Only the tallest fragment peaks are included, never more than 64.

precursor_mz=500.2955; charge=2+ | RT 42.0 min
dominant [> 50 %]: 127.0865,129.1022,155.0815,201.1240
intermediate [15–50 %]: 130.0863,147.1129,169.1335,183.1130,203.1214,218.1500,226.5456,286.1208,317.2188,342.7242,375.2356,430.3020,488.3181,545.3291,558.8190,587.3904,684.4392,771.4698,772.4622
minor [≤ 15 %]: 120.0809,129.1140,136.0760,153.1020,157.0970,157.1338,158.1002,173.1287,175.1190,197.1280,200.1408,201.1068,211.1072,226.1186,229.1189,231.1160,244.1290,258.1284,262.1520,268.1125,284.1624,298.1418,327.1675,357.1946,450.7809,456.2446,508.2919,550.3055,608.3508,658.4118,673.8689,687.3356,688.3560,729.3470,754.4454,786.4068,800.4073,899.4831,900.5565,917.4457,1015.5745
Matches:
* EVSPVLISR	99%
Modified residues: none | Error: +0.4 ppm | Matched intensity: 26% | Backbone bonds with an ion: 7 of 8 | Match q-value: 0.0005 | Measured neutral mass: 998.576 Da
Ion assignments:
129.1140: immonium R
175.1190: y1
201.1240: a2
211.1072: b2-H2O
229.1189: b2
262.1520: y2
284.1624: int VSP
298.1418: b3-H2O
342.7242: y6^2+
375.2356: y3
488.3181: y4
587.3904: y5
684.4392: y6
754.4454: y7-NH3
771.4698: y7
Probable second peptide in the scan: GPMVTDKNLDIVAK (3+), giving y1 147.1129, b2 155.0815, y2 218.1500, b3 286.1208, y3 317.2188, y4 430.3020, y5 545.3291, y6 658.4118, y7 772.4622, y8 900.5565, y9 1015.5745

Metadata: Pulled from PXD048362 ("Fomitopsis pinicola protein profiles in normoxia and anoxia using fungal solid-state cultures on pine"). Sample from Fomitopsis pinicola. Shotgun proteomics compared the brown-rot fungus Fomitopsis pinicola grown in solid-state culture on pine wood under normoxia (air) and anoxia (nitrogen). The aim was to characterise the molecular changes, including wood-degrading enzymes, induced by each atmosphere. Digestion was done with trypsin. The instrument was Orbitrap Exploris 480.